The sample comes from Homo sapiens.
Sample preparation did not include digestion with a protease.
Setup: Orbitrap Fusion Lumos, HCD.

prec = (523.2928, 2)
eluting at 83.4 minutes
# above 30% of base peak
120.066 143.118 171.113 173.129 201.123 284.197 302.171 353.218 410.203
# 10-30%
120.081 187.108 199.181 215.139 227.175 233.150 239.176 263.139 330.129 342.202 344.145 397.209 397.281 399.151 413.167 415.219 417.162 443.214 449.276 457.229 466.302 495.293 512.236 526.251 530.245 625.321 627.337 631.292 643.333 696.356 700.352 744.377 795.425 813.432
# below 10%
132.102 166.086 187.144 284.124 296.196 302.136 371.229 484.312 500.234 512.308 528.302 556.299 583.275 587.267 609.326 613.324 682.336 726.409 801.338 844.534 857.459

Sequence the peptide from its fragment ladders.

For precursor m/z 523.2928 and charge 2+: neutral mass 1044.571 Da.

b ions in order from the N-terminus, measured from a proton (1.007):
b2 171.113: +170.106 = a gap that could be A + V, or G + L/I
b3 284.197: +113.084 = L/I
b4 397.281: +113.084 = L/I
b5 512.308: +115.027 = D
b6 627.337: +115.029 = D
b7 726.409: +99.072 = V
b8 813.432: +87.023 = S
How far from the last b ion to MH+ minus water? 214.14 = a gap that could be L/I + T

From these steps alone: {170.106}LLDDVS{214.14}. L stands for leucine or isoleucine, which have the same mass.

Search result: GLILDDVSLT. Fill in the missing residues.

The gap of 170.106 is GL, calculated 170.106.
The gap of 214.14 is LT, calculated 214.132.
The whole peptide comes to 1044.570 Da, against 1044.571 measured.

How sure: 99%
Fragment annotation:
120.066 → y_1+
284.197 → b_3+
143.118 → a_2+
173.129 → int(SL-CO)
302.171 → y_3-H2O+
201.123 → int(SL)
171.113 → b_2+
744.377 → y_7-H2O+
344.145 → int(LDD)
233.150 → y_2+
631.292 → y_6-H2O+
215.139 → y_2-H2O+
199.181 → int(LI-CO)
457.229 → int(ILDD)
415.219 → int(DVSL)
443.214 → int(LDDV)
813.432 → b_8+
627.337 → b_6+
795.425 → b_8-H2O+
227.175 → int(LI)
330.129 → int(DDV)
187.108 → int(VS)
397.281 → b_4+
342.202 → int(ILD)
417.162 → int(DDVS)
726.409 → b_7+
302.136 → int(DVS)
284.124 → int(DVS-H2O)
512.308 → b_5+
857.459 → y_8-H2O+
609.326 → b_6-H2O+
484.312 → a_5+